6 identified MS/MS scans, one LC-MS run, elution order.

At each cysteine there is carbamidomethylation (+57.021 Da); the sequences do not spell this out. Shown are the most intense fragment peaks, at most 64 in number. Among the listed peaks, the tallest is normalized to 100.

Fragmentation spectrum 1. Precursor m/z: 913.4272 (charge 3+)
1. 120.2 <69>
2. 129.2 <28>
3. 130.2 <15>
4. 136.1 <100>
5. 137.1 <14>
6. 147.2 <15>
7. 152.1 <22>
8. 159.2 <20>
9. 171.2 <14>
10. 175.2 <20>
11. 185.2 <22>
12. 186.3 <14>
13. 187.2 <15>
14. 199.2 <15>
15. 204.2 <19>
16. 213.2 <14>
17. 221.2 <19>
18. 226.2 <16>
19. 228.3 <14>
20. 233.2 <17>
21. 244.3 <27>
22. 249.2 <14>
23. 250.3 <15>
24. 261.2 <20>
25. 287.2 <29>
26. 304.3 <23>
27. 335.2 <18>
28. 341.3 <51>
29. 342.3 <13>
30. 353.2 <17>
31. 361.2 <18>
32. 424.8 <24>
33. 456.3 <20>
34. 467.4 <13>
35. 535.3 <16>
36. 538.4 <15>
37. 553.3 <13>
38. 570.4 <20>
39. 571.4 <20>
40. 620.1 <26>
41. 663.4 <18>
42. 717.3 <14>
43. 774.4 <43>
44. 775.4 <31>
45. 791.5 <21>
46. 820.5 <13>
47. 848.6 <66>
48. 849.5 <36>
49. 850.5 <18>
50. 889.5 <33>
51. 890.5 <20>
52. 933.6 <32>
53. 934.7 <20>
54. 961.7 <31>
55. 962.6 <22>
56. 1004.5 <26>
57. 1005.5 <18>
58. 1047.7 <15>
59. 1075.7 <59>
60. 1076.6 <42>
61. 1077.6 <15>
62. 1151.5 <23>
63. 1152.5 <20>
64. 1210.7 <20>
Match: FRPYVGAGINYTTFFDN[Deamidated]GFNDHGK
Estimated confidence: strong, 90%
Identified fragments: 120.2 imm F; 129.2 y1-H2O; 136.1 imm Y; 147.2 y1; 171.2 y3 2+; 187.2 y2-NH3; 204.2 y2; 287.2 b2-NH3; 304.3 b2; 341.3 y3; 424.8 b8 2+; 456.3 y4; 538.4 b10 2+; 553.3 y5-NH3; 570.4 y5; 620.1 b11 2+; 663.4 b5; 717.3 y6; 774.4 y7; 791.5 b7; 848.6 b8; 849.5 b8 iso1; 889.5 y8; 890.5 y8 iso1; 933.6 a9; 961.7 b9; 962.6 b9 iso1; 1004.5 y9; 1005.5 y9 iso1; 1047.7 a10; 1075.7 b10; 1076.6 b10 iso1; 1151.5 y10; 1152.5 y10 iso1; 1210.7 a11

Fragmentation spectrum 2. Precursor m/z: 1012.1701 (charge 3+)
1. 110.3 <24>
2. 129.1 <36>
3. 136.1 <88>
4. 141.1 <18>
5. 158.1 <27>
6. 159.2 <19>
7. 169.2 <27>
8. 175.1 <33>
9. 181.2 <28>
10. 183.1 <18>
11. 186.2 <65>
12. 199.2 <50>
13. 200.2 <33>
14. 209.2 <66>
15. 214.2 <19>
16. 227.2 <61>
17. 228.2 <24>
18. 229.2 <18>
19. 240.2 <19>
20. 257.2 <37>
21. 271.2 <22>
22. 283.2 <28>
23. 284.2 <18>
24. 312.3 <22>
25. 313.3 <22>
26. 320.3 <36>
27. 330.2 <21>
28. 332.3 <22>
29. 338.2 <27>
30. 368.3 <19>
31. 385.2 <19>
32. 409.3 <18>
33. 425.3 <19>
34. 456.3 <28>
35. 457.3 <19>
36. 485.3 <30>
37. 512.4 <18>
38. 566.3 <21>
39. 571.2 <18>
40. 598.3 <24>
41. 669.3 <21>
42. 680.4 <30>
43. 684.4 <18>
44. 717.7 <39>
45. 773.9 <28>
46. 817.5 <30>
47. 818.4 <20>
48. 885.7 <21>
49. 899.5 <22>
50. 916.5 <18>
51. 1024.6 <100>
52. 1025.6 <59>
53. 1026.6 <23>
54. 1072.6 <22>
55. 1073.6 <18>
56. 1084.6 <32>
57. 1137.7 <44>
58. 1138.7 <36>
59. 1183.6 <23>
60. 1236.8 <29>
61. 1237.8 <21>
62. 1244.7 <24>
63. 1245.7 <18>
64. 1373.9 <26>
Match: NAAQALTDDGTLYGATILGDGVVHNSFGQK at M+1
Estimated confidence: strong, 90%
Identified fragments: 110.3 imm H; 129.1 y1-H2O or b3 2+; 136.1 imm Y; 158.1 a2; 186.2 b2; 240.2 b3-NH3 or y4 2+; 257.2 b3; 332.3 y3; 368.3 b4-NH3; 385.2 b4; 409.3 y7 2+; 456.3 b5; 566.3 y5; 680.4 y6; 817.5 y7; 818.4 y7 iso1; 899.5 y8-NH3; 916.5 y8; 1072.6 y10; 1073.6 y10 iso1; 1244.7 y12; 1245.7 y12 iso1

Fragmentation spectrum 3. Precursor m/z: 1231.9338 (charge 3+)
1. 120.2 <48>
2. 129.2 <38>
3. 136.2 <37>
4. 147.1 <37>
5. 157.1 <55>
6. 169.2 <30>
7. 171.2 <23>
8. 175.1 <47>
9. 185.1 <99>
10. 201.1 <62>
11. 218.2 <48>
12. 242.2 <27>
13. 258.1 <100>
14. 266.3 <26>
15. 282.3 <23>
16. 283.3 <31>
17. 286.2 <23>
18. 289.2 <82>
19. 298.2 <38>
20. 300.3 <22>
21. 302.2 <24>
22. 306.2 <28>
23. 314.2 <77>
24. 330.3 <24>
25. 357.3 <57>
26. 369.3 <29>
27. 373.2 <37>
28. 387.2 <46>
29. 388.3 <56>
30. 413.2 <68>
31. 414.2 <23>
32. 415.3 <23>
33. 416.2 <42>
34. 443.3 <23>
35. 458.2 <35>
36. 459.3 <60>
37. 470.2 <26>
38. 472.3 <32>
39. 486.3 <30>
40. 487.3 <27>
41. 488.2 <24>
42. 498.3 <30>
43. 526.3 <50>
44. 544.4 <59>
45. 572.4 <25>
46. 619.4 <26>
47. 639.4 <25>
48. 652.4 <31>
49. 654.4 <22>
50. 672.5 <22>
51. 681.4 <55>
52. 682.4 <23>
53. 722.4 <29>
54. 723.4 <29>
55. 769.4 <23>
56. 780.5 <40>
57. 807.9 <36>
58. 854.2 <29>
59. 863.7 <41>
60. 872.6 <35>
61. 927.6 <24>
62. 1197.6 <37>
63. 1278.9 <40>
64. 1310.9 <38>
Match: LAEVTGFPCVPAEDLIEATSDCGAYVM[Oxidation]VHGALKR at M+1
Estimated confidence: strong, 90%
Identified fragments: 120.2 imm F; 136.2 imm Y; 157.1 a2 or y1-H2O; 175.1 y1; 185.1 b2; 286.2 a3 or y2-NH3; 314.2 b3; 413.2 b4; 414.2 b4 iso1; 416.2 y3; 486.3 a5; 487.3 y4; 526.3 y5-H2O; 544.4 y5; 681.4 y6; 682.4 y6 iso1; 780.5 y7; 927.6 y8

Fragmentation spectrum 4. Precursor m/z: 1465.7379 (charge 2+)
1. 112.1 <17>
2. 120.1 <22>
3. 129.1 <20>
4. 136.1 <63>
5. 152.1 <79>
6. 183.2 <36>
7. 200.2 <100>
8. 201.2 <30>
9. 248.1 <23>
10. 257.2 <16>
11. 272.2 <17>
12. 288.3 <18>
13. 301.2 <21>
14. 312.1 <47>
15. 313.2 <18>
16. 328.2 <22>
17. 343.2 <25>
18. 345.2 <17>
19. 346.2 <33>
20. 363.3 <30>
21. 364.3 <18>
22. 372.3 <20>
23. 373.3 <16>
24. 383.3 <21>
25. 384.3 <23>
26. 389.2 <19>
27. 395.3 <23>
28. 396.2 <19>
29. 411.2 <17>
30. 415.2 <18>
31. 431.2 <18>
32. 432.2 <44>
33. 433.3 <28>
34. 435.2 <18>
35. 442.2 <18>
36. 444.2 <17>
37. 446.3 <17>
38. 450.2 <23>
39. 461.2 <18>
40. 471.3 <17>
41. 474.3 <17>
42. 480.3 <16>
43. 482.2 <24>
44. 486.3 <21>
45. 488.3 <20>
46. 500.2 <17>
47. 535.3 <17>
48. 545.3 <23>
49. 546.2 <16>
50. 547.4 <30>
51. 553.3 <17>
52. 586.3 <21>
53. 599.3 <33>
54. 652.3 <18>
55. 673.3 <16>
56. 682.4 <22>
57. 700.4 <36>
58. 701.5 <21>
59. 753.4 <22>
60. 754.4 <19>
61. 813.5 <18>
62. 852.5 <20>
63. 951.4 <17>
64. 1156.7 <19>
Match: AQYSIAGMTSGVVVGTDHAAEAITGFFTK at M+1
Estimated confidence: strong, 90%
Identified fragments: 120.1 imm F; 129.1 y1-H2O; 136.1 imm Y; 183.2 b2-NH3; 200.2 b2; 248.1 y2; 345.2 b3-H2O; 346.2 b3-NH3; 363.3 b3; 395.3 y3; 432.2 b4-H2O; 450.2 b4; 535.3 a5; 545.3 b5-H2O; 599.3 y5; 673.3 b7-H2O; 682.4 y6-H2O; 700.4 y6; 701.5 y6 iso1; 813.5 y7

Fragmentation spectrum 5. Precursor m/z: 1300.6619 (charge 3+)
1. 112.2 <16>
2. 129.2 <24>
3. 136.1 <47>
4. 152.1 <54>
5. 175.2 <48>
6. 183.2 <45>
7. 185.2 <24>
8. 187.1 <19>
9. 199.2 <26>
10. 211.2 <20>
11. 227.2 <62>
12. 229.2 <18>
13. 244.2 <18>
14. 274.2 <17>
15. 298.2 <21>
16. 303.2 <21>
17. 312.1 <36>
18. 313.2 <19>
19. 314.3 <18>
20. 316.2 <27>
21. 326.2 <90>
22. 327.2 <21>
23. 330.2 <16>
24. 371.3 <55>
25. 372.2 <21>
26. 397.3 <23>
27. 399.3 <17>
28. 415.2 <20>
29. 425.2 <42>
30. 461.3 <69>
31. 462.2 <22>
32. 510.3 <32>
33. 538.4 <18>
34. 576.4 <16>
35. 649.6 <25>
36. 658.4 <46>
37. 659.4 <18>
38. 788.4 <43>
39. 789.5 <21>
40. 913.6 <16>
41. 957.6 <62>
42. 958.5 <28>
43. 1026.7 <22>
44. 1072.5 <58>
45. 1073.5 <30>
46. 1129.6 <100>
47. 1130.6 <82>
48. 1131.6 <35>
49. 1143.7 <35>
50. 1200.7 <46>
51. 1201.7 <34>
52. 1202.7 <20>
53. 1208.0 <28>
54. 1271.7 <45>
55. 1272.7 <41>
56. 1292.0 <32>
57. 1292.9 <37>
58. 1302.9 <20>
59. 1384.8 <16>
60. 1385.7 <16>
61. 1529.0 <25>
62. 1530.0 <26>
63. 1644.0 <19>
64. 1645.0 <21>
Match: CTDTLKGPLLESYEICPIPEVVLAAPEDLVDSAQR at M+1
Estimated confidence: strong, 90%
Identified fragments: 136.1 imm Y; 152.1 y2 2+; 175.2 y1; 244.2 b2-H2O; 303.2 y2; 461.3 y4; 462.2 y4 iso1; 576.4 y5; 658.4 b12 2+ or y6-NH3; 788.4 y7; 789.5 y7 iso1; 1129.6 y10; 1130.6 y10 iso1; 1200.7 y11; 1201.7 y11 iso1; 1271.7 y12; 1272.7 y12 iso1; 1292.9 y23 2+; 1384.8 y13

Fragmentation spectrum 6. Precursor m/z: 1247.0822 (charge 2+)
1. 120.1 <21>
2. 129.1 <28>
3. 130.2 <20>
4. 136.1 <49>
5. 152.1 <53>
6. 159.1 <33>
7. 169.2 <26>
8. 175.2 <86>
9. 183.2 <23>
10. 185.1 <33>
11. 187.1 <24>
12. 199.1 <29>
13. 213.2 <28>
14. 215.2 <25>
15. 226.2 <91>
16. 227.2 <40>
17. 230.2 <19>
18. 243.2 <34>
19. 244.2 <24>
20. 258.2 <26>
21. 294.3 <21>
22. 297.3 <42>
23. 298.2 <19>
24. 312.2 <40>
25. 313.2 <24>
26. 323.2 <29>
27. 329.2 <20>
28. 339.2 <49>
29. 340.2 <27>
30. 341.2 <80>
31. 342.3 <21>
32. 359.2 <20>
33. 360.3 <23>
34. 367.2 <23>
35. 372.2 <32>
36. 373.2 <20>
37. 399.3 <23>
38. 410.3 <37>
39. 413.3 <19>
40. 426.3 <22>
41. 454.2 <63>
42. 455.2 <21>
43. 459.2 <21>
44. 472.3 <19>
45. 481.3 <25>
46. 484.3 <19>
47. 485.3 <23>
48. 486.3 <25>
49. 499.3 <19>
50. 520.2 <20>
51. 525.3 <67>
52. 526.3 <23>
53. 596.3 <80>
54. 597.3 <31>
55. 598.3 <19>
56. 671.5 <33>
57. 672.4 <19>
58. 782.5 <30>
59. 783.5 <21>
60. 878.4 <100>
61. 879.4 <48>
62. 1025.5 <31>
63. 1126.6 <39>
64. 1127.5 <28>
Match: DPQLAAWIEENVTFPCTMVDR at M+1
Estimated confidence: strong, 90%
Lower-ranked matches: DPQLAAWIEEN[Deamidated]VTFPCTMVDR (very weak, 10%)
Identified fragments for the first candidate: 120.1 imm F; 159.1 imm W; 175.2 y1; 185.1 a2; 213.2 b2; 323.2 b3-H2O; 341.2 b3; 426.3 a4; 454.2 b4; 455.2 b4 iso1; 520.2 y4; 525.3 b5; 526.3 b5 iso1; 596.3 b6; 597.3 b6 iso1; 782.5 b7; 878.4 y7; 879.4 y7 iso1; 1025.5 y8; 1126.6 y9; 1127.5 y9 iso1

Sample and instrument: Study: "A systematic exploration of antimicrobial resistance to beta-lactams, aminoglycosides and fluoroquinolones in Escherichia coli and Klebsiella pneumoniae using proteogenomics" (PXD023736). The origin of the sample is Escherichia coli. Recorded for this sample: material: cell pellet; medium: Mueller-Hinton II broth; time: overnight culture. Peptides were produced with trypsin as the protease. MS instrument: Orbitrap Fusion Lumos | fragmentation: HCD. Low-resolution MS/MS; allow 0.5 m/z on fragment masses.